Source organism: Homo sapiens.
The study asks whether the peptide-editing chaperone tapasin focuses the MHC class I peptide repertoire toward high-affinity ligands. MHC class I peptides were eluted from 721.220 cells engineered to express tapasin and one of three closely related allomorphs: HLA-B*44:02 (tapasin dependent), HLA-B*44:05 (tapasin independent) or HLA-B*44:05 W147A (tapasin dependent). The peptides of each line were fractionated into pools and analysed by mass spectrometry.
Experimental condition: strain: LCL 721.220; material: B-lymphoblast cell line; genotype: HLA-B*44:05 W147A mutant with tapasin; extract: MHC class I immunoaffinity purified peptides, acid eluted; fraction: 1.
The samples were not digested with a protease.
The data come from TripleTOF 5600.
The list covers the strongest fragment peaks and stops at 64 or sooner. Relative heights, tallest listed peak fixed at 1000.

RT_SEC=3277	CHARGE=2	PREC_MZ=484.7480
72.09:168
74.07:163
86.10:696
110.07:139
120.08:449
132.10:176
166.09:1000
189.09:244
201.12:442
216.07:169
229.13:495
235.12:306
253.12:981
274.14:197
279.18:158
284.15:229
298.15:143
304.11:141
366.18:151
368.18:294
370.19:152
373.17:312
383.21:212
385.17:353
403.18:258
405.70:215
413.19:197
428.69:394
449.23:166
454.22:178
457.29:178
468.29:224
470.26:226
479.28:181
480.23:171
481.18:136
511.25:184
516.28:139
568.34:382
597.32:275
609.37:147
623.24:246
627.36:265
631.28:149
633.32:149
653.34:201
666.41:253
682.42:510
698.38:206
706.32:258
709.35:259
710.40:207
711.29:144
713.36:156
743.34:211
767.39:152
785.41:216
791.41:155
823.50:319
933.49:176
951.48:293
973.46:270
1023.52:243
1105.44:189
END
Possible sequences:
* VESSVLTSF - 0.55
* LDSSLISSF - 0.40
The fragments do not clearly separate these candidates.
Measured neutral mass: 967.481 Da
Fragment ions, taking the likeliest candidate: 86.10 imm. L/I; 120.08 imm. F; 166.09 y1+; 201.12 a2+; 253.12 y2+; 304.11 internal ESS; 385.17 b4-H2O+; 403.18 b4+; 449.23 y4-H2O+; 597.32 b6-H2O+; 653.34 y6+; 698.38 b7-H2O+; 785.41 b8-H2O+